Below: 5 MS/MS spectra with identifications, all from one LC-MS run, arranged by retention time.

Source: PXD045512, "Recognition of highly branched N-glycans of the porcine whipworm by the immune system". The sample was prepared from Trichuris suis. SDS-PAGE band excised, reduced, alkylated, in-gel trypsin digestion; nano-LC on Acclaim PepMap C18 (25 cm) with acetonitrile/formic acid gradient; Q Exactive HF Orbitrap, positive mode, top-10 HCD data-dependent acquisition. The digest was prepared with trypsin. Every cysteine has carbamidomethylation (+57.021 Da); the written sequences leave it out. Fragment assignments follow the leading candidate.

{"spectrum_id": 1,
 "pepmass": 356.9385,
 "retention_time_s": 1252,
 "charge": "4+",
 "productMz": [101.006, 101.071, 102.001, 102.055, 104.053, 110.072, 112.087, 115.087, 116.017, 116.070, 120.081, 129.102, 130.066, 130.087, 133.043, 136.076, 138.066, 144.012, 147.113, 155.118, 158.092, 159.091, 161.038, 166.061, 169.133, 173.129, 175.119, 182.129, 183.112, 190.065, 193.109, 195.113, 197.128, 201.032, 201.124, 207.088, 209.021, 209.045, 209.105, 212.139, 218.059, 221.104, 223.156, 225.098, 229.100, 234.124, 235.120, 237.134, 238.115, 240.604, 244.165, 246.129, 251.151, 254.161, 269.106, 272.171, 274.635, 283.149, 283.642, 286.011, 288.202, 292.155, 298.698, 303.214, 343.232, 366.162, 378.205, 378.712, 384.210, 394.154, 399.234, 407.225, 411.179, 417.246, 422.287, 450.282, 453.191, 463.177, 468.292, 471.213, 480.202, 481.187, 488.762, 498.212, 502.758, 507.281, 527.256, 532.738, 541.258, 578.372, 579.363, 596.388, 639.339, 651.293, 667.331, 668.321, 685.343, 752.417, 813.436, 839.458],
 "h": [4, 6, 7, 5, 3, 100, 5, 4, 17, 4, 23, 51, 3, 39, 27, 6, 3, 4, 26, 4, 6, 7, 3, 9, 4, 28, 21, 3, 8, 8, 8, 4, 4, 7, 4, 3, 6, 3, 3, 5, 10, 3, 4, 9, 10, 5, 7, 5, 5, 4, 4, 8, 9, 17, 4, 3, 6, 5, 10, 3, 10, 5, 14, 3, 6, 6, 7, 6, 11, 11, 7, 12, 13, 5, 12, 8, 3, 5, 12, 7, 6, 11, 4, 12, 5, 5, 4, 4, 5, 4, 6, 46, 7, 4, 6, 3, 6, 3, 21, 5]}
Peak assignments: 147.113: y(1) | 343.232: y(3) | 596.388: y(5) | 298.698: y(5)²⁺ | 378.712: y(6)²⁺ | 813.436: y(7) | 407.225: y(7)²⁺ | 507.281: y(9)²⁺ | 384.210: y(10)³⁺ | 411.179: b(3) | 498.212: b(4) | 668.321: b(6) | 541.258: b(9)²⁺ | 129.102: y(1)-H2O | 130.087: y(1)-NH3 | 579.363: y(5)-NH3 | 480.202: b(4)-H2O | 240.604: b(4)-H2O²⁺ | 532.738: b(9)-NH3²⁺ | 133.043: a(1) | 246.129: a(2) | 450.282: int. PRPV | 471.213: int. GCPR | 110.072: H immonium | 112.087: R-NH3 immonium
Shortlist:
1. CIHSIGCPRPVK as its M+1 isotope (high)

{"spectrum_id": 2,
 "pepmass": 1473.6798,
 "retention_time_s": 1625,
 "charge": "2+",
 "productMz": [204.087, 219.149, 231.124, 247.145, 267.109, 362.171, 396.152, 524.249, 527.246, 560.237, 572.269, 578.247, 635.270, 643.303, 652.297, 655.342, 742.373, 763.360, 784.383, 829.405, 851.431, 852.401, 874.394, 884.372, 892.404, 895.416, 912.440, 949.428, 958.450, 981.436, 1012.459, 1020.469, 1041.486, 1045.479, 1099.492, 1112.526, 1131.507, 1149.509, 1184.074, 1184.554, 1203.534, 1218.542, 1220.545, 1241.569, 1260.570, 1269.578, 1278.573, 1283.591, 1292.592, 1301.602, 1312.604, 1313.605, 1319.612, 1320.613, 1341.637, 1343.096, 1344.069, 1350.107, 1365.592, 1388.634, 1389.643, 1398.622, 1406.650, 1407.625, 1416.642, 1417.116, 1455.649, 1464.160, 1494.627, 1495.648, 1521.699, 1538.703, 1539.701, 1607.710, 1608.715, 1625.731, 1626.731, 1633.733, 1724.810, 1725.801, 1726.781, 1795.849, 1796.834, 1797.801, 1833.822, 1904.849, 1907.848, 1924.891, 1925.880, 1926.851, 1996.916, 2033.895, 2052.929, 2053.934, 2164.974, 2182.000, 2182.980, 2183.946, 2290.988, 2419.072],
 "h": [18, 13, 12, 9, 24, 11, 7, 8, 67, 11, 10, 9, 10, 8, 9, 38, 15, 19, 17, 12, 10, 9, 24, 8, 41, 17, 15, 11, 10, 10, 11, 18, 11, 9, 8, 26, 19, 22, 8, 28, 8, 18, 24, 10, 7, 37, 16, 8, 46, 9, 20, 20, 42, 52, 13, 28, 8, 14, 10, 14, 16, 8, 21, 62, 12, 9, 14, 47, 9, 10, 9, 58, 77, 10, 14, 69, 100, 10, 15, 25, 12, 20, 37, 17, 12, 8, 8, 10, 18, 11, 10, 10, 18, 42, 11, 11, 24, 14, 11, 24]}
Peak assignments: 527.246: y(4) | 655.342: y(5) | 784.383: y(6) | 912.440: y(7) | 1041.486: y(8) | 1112.526: y(9) | 1241.569: y(10) | 1312.604: y(11) | 1538.703: y(13) | 1625.731: y(14) | 1724.810: y(15) | 1795.849: y(16) | 1924.891: y(17) | 2052.929: y(19) | 2182.000: y(20) | 247.145: b(2) | 362.171: b(3) | 578.247: b(5) | 635.270: b(6) | 763.360: b(7) | 892.404: b(8) | 949.428: b(9) | 1020.469: b(10) | 1149.509: b(11) | 1220.545: b(12) | 1319.612: b(13) | 1406.650: b(14) | 852.401: b(17)²⁺ | 895.416: y(7)-NH3 | 1607.710: y(14)-H2O | 1608.715: y(14)-NH3 | 1907.848: y(17)-NH3 | 2164.974: y(20)-NH3 | 1283.591: y(24)-NH3²⁺ | 560.237: b(5)-H2O | 874.394: b(8)-H2O | 1131.507: b(11)-H2O | 1203.534: b(12)-NH3 | 1301.602: b(13)-H2O | 1388.634: b(14)-H2O | 1269.578: b(24)-NH3²⁺ | 1398.622: b(26)-NH3²⁺ | 219.149: a(2) | 1464.160: precursor-NH3²⁺ | 267.109: int. HE | 396.152: int. HEE | 524.249: int. EKHE | 1313.605: y(11)+i | 1320.613: b(13)+i | 1389.643: b(14)-H2O+i | 1539.701: y(13)+i | 1626.731: y(14)+i | 1725.801: y(15)+i | 1925.880: y(17)+i | 2053.934: y(19)+i
Shortlist:
1. FVDSEGKEGAEAVSPEAEAEQEKHEEL as its M+2 isotope (high)

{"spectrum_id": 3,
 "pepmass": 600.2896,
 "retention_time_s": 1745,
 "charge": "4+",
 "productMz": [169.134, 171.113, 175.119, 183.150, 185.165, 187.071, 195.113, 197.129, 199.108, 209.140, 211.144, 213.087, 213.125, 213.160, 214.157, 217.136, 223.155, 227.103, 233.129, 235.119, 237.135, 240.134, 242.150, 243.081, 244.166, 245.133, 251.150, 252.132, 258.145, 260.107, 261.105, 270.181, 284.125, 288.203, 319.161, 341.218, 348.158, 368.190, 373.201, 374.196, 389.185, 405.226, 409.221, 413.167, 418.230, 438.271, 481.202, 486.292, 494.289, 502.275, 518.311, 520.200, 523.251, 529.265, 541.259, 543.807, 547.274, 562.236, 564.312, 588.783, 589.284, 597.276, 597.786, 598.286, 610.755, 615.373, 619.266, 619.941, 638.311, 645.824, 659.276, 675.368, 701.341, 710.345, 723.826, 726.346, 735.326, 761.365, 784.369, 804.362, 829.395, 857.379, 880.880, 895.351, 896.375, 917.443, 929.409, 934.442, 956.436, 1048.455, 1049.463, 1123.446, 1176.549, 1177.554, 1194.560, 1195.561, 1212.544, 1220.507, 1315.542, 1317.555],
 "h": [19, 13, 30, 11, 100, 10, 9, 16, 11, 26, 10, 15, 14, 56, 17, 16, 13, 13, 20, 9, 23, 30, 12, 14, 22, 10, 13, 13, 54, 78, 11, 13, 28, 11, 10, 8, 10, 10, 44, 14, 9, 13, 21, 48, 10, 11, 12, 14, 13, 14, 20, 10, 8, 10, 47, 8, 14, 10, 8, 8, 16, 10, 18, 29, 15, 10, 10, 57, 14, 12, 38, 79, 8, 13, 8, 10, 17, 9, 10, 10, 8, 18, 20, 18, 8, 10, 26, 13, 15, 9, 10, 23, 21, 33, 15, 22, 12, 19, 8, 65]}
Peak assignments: 735.326: y(6) | 895.351: y(7) | 1123.446: y(9) | 562.236: y(9)²⁺ | 1220.507: y(10) | 610.755: y(10)²⁺ | 1317.555: y(11) | 659.276: y(11)²⁺ | 880.880: y(15)²⁺ | 929.409: y(16)²⁺ | 619.941: y(16)³⁺ | 258.145: b(3) | 240.134: b(3)-H2O | 270.181: int. GVL | 284.125: int. PGE | 413.167: int. PGEE | 541.259: int. PGEEK | 638.311: int. PGEEKP
Shortlist:
1. TGVLGIPGEEKPPPMCGHCSFK (fairly high)
Precursor mass error: +0.6 ppm
Termini: one end was not made by the enzyme

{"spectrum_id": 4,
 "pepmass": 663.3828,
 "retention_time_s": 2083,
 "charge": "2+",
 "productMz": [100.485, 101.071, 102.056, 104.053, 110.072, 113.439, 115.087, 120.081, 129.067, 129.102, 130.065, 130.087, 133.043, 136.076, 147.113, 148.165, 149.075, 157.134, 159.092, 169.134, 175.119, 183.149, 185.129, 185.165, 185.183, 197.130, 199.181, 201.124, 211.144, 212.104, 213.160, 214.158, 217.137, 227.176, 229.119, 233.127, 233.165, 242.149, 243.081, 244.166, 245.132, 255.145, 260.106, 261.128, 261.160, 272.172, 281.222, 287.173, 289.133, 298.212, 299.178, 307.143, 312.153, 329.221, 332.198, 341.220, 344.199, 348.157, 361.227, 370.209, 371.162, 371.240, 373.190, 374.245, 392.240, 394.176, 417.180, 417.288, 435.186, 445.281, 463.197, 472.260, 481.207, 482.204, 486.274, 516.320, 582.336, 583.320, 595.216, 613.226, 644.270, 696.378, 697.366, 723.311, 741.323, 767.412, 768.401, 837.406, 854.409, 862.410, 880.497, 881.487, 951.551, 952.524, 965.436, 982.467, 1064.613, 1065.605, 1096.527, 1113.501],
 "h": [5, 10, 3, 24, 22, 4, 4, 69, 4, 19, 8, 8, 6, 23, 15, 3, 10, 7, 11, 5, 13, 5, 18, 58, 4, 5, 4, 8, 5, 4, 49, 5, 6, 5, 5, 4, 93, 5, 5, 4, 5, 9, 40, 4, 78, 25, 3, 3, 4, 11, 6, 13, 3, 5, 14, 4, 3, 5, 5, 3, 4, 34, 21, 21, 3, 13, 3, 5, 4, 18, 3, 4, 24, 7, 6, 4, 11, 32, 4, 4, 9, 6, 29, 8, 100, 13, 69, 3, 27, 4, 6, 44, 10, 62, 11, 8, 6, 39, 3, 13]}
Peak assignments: 175.119: y(1) | 272.172: y(2) | 371.240: y(3) | 583.320: y(5) | 697.366: y(6) | 768.401: y(7) | 881.487: y(8) | 952.524: y(9) | 1065.605: y(10) | 261.160: b(2) | 374.245: b(3) | 445.281: b(4) | 255.145: y(2)-NH3 | 233.165: a(2) | 417.288: a(4) | 157.134: int. IA-CO | 169.134: int. VP-CO | 185.129: int. IA | 197.130: int. VP | 199.181: int. II-CO | 212.104: int. NP | 227.176: int. II | 298.212: int. IIA | 370.209: int. AIAN | 120.081: F immonium
Shortlist:
1. FIIAIANPN[+0.9840]VPR (fairly high)
Precursor mass error: +0.5 ppm

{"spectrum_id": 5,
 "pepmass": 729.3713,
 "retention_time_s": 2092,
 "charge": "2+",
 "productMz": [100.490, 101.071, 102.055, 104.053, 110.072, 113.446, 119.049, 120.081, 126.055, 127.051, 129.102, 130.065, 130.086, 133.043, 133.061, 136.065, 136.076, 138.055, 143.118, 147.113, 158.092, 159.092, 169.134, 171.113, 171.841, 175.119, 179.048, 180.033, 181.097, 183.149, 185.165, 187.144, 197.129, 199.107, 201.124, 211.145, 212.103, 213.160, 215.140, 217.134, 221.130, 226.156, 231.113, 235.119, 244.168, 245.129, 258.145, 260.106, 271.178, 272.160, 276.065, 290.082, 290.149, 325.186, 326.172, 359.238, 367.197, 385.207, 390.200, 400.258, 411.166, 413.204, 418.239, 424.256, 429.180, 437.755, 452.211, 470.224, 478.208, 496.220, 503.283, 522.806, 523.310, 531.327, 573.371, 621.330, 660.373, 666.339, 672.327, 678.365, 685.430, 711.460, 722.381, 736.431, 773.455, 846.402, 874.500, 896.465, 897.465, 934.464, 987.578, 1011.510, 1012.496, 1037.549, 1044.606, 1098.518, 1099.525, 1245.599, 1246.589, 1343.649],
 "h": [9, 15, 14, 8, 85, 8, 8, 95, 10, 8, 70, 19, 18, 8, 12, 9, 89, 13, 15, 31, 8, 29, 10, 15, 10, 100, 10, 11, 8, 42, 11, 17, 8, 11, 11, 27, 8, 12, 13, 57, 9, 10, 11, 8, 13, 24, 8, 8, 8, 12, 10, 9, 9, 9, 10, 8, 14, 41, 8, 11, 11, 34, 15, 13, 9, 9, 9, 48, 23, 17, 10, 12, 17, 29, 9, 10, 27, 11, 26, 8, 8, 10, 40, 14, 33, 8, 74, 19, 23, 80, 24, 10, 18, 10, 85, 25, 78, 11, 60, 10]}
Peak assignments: 175.119: y(1) | 359.238: y(3) | 573.371: y(5) | 736.431: y(6) | 896.465: y(7) | 1011.510: y(8) | 1098.518: y(9) | 1245.599: y(10) | 211.145: b(2) | 158.092: y(1)-NH3 | 183.149: a(2) | 120.081: F immonium | 133.043: C(cam) immonium | 136.076: Y immonium | 897.465: y(7)+i | 1099.525: y(9)+i
Shortlist:
1. IPFSDCYTILAR as its M+2 isotope (fairly high)